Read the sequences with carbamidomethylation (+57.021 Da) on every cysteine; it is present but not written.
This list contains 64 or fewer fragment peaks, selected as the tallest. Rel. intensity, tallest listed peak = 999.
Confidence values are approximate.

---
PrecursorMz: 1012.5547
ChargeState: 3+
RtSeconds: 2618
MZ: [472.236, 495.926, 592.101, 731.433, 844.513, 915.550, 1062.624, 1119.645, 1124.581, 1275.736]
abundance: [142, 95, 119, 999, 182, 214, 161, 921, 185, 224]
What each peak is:
  731.433 y7
  844.513 y8 +I
  915.550 y9 +A
  1062.624 y10 +F
  1119.645 y11 +G
  1275.736 y13 +GV
Match: GNLIGINTAIFTQTGTSAGVGFAIPSSTVLK (possible, 60%)

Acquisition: Material from Arabidopsis thaliana was analysed. Conditions of this sample: strain: Col-0; time: 2.5 weeks growth; medium: soil, 16 hour photoperiod. The peptides result from digestion with trypsin. For these measurements the instrument was Q Exactive.